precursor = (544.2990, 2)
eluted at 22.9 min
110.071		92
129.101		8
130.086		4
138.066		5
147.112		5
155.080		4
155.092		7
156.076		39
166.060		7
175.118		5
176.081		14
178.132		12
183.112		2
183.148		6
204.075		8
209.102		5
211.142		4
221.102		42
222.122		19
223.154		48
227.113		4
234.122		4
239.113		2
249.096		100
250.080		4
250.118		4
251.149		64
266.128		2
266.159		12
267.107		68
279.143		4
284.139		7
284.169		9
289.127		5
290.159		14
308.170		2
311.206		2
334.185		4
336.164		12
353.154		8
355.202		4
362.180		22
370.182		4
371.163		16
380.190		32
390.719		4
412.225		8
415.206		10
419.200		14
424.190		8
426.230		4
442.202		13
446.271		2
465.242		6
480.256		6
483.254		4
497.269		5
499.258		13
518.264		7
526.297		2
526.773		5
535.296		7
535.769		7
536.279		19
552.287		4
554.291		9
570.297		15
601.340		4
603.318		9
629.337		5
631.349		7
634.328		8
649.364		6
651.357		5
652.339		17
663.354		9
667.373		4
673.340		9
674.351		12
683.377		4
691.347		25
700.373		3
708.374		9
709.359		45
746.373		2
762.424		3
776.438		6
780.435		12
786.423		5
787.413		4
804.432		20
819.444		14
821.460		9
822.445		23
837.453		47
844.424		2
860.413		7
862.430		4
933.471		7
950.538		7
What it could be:
1. HLGPLASGAHK, 99%
Calculated monoisotopic mass: 1086.5934 Da; Explained intensity: 35%; Backbone bonds with an ion: 10 of 10; Measured neutral mass: 1086.583 Da
Fragment matches: 110.071 -> imm. H; 129.101 -> y1-H2O; 130.086 -> y1-NH3; 147.112 -> y1; 223.154 -> a2; 251.149 -> b2; 266.159 -> y2-H2O; 284.169 -> y2; 290.159 -> b3-H2O; 308.170 -> b3; 353.154 -> SGAH internal; 355.202 -> y3; 390.719 -> y8^2+; 412.225 -> y4; 426.230 -> PLASG internal; 497.269 -> PLASGA internal; 499.258 -> y5; 535.296 -> precursor-H2O^2+; 552.287 -> y6-H2O; 570.297 -> y6; 683.377 -> y7; 762.424 -> y8-H2O; 776.438 -> a9; 780.435 -> y8; 786.423 -> b9-H2O; 804.432 -> b9; 819.444 -> y9-H2O; 837.453 -> y9; 950.538 -> y10

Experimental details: Taxonomy: Homo sapiens. The fragmentation method was HCD.